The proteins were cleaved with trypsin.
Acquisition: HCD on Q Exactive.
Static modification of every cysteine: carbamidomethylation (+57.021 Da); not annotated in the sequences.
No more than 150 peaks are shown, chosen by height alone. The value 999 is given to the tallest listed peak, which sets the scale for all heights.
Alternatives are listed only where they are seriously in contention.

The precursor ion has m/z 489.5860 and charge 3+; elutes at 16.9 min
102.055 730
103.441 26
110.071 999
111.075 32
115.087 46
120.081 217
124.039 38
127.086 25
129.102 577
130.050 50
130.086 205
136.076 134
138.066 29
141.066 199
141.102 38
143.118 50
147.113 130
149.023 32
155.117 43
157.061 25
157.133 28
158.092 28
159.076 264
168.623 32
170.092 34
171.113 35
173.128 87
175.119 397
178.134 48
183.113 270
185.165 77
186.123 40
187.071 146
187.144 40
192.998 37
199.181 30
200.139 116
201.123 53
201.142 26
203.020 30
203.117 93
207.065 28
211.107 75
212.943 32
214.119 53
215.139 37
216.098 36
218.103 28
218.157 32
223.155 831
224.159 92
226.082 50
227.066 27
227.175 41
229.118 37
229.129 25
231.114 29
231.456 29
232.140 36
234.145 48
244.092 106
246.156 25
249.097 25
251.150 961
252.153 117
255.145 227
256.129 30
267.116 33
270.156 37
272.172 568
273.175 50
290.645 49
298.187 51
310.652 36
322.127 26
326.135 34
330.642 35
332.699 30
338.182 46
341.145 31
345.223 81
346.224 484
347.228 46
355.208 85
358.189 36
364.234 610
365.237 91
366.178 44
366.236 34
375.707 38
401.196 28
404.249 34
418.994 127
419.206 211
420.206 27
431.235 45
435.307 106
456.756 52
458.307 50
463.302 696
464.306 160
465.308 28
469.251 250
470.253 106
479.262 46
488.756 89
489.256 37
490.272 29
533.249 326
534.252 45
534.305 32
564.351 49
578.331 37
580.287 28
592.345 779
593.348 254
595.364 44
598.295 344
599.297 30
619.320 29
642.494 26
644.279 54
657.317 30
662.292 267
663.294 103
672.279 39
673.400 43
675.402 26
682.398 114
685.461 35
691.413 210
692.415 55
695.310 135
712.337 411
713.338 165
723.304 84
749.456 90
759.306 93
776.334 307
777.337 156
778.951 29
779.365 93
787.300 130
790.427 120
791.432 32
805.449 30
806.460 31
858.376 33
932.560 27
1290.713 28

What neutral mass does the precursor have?
The value is 1465.736 Da, the product of (m/z − 1.00728) and 3.

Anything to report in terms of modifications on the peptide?
Yes, oxidation on M10.

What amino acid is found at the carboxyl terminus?
Arginine, i.e. R.

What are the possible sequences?
HIIVEVNENM[+15.9949]PR [99%]

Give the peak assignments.
102.055 -> Imm-E, 110.071 -> Imm-H, 111.075 -> Imm-H 13C, 158.092 -> y1-NH3, 175.119 -> y1, 186.123 -> internal VN-CO, 199.181 -> internal II-CO, 201.123 -> internal VE-CO, 211.107 -> internal VE-H2O, 214.119 -> internal VN, 216.098 -> internal NE-CO, 223.155 -> a2, 224.159 -> a2 13C, 226.082 -> internal NE-H2O, 227.175 -> internal II, 229.118 -> internal VE, 244.092 -> internal NE, 251.150 -> b2, 252.153 -> b2 13C, 255.145 -> y2-NH3, 272.172 -> y2, 273.175 -> y2 13C, 346.224 -> b3-H2O, 347.228 -> b3-H2O 13C, 355.208 -> y3-CH4SO, 364.234 -> b3, 365.237 -> b3 13C, 401.196 -> y3-H2O, 419.206 -> y3, 420.206 -> y3 13C, 435.307 -> a4, 463.302 -> b4, 464.306 -> b4 13C, 465.308 -> b4 13C2, 469.251 -> y4-CH4SO, 470.253 -> y4-CH4SO 13C, 533.249 -> y4, 534.252 -> y4 13C, 564.351 -> a5, 592.345 -> b5, 593.348 -> b5 13C, 598.295 -> b10++, 644.279 -> y5-H2O, 662.292 -> y5, 663.294 -> y5 13C, 673.400 -> b6-H2O, 691.413 -> b6, 692.415 -> b6 13C, 712.337 -> y6-CH4SO, 713.338 -> y6-CH4SO 13C, 759.306 -> y6-NH3, 776.334 -> y6, 777.337 -> y6 13C, 805.449 -> b7, 806.460 -> b7 13C, 858.376 -> y7-NH3

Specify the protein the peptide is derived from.
Butyryl-CoA:acetate CoA-transferase (ROSINTL182_07121, C7GB37), residues 162 to 173 (shared; other genes: 1).

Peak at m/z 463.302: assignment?
The annotation at m/z 463.302 is b4, which stands for the first 4 residues (HIIV), charge 1+.

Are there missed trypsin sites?
There are none.

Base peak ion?
m/z 110.071: Imm-H, the immonium ion of histidine.